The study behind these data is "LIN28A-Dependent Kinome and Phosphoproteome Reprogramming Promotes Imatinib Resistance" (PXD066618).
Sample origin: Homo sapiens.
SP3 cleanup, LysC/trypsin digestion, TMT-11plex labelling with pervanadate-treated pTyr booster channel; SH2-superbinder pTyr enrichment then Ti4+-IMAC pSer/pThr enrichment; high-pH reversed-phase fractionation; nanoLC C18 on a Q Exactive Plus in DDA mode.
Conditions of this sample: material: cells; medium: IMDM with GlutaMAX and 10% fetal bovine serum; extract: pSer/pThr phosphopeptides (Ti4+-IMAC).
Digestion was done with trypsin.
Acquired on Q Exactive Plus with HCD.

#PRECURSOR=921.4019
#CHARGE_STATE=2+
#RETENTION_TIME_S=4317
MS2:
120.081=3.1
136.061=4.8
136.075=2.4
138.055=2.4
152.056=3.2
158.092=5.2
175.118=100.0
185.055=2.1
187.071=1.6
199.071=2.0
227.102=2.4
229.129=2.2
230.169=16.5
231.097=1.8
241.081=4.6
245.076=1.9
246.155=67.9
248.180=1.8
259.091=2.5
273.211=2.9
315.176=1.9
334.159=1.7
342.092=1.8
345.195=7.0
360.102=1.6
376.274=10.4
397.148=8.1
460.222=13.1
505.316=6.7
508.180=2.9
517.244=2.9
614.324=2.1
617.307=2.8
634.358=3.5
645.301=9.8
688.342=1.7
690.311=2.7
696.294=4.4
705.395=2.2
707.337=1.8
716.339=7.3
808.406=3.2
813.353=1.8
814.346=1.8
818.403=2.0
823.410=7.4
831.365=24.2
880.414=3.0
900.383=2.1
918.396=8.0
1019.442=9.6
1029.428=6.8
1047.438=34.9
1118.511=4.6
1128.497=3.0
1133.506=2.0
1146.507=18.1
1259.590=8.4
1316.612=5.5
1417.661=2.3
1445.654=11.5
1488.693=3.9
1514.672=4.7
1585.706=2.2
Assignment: (tmt)-DDGQADSEVLGEC(triox)AR - strong
Modifications: a TMT 6/10/11-plex tag on the N-terminus and trioxidation on C13; Error: -3.0 ppm; Share of listed intensity explained: 79%; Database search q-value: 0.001; Source protein: E3 ubiquitin-protein ligase RNF169 (RNF169, Q8NCN4); Taxon: Homo sapiens; Measured neutral mass: 1840.789 Da; Order taken from the database: none
Fragment matches: 175.118 [y1], 246.155 [y2], 1047.438 [b8], 831.365 [b6], 1146.507 [b9], 230.169 [intact tag], 460.222 [b2], 1445.654 [b12], 645.301 [b4], 1019.442 [a8], 1259.590 [b10], 397.148 [y3], 918.396 [b7], 716.339 [b5], 345.195 [b1], 1029.428 [b8-H2O], 1316.612 [b11], 158.092 [y1-NH3], 1118.511 [a9], 696.294 [y6], 1128.497 [b9-H2O], 508.180 [y4-H2O], 517.244 [b3], 617.307 [a4], 1417.661 [a12], 229.129 [y2-NH3], 900.383 [b7-H2O], 814.346 [b6-NH3], 813.353 [b6-H2O], 688.342 [a5], 187.071 [AD internal]